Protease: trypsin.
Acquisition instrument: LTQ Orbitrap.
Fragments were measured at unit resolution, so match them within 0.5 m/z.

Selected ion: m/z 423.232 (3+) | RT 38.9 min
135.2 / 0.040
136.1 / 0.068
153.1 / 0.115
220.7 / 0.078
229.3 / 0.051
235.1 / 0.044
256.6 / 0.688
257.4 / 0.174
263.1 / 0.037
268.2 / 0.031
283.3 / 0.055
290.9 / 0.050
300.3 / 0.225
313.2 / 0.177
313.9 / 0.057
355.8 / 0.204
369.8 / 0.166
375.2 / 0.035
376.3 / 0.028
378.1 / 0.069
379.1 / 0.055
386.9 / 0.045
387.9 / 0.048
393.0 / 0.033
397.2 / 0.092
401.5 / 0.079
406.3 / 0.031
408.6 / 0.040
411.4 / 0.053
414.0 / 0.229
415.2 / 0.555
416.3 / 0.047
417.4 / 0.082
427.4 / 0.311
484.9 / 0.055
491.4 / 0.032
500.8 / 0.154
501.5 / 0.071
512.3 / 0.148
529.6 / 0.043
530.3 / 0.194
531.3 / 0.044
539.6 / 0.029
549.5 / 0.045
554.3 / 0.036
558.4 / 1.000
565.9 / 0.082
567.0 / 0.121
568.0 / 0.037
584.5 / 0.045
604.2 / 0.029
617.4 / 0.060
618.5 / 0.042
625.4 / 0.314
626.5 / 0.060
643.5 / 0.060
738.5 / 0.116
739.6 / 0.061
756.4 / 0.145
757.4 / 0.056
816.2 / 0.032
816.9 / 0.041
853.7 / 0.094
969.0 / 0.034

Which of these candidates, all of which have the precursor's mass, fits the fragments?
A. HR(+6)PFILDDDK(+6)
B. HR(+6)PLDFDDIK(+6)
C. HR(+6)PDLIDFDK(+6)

Option C. b and y ions matched to peaks: 9 for A, 12 for B and 22 for C.

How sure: confident, 99%
Interpreted peaks: 153.1 y1, 256.6 b4++, 268.2 y2, 300.3 b2, 313.2 b5++ or y5-H2O++, 369.8 b6++ or y6-H2O++, 397.2 b3, 415.2 y3, 416.3 y3 iso1, 417.4 precursor-H2O+++, 427.4 b7++, 484.9 y8++, 500.8 b8++, 512.3 b4, 530.3 y4, 531.3 y4 iso1, 558.4 b9++, 565.9 y9++, 625.4 b5, 626.5 b5 iso1, 643.5 y5, 738.5 b6, 739.6 b6 iso1, 756.4 y6, 757.4 y6 iso1